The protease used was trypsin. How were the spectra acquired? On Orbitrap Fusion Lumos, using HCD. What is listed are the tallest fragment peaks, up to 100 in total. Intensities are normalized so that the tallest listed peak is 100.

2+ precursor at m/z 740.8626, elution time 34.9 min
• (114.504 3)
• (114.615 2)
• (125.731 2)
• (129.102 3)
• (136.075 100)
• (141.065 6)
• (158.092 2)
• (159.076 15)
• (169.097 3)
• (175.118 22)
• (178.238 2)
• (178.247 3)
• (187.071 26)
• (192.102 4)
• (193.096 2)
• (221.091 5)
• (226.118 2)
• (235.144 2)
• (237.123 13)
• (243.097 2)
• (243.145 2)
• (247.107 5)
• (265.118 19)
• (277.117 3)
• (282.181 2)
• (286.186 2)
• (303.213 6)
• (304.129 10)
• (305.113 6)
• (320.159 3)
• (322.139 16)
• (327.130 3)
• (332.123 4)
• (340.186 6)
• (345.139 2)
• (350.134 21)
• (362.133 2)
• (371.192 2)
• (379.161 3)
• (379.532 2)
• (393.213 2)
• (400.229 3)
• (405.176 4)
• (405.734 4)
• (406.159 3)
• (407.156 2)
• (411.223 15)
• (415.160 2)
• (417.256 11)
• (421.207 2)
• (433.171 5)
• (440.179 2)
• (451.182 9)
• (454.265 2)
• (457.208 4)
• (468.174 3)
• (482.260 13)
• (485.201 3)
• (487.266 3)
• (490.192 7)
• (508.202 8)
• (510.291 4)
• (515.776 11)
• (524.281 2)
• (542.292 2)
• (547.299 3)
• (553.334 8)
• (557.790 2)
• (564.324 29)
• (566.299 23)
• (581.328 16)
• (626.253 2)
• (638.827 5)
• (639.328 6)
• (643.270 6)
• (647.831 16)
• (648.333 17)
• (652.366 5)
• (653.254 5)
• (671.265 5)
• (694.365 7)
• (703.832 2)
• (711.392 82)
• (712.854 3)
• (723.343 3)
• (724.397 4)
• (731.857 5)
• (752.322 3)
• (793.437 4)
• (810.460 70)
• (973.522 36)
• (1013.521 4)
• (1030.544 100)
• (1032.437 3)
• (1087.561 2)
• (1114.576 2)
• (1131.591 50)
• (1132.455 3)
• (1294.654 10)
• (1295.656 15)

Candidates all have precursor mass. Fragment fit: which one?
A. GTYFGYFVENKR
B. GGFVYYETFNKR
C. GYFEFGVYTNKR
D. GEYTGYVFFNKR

Answer: D
Looking at matched b and y ions, we get 5 for A, 4 for B, 4 for C and 20 for D.

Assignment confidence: confident
Peak assignments: 136.075 is immonium Y, 158.092 is y(1)-17, 159.076 is a(2), 175.118 is y(1), 187.071 is b(2), 193.096 is int GY-28, 221.091 is int GY, 237.123 is int YT-28, 243.145 is int NK, 247.107 is int YT-18, 265.118 is int YT, 286.186 is y(2)-17, 303.213 is y(2), 320.159 is int GYV, 322.139 is a(3), 332.123 is b(3)-18, 350.134 is b(3), 400.229 is y(3)-17, 405.734 is y(6)^2, 417.256 is y(3), 421.207 is int TGYV, 433.171 is b(4)-18, 451.182 is b(4), 485.201 is int YTGY, 487.266 is y(7)^2, 490.192 is b(5)-18, 508.202 is b(5), 515.776 is y(8)^2, 547.299 is y(4)-17, 557.790 is y(9)-17^2, 564.324 is y(4), 566.299 is y(9)^2, 638.827 is y(10)-18^2, 639.328 is y(10)-18^2 isotope, 643.270 is a(6), 647.831 is y(10)^2, 648.333 is y(10)^2 isotope, 653.254 is b(6)-18, 671.265 is b(6), 694.365 is y(5)-17, 703.832 is y(11)-17^2, 711.392 is y(5), 731.857 is prec-18^2, 752.322 is b(7)-18, 793.437 is y(6)-17, 810.460 is y(6), 973.522 is y(7), 1013.521 is y(8)-17, 1030.544 is y(8), 1131.591 is y(9), 1294.654 is y(10), 1295.656 is y(10) isotope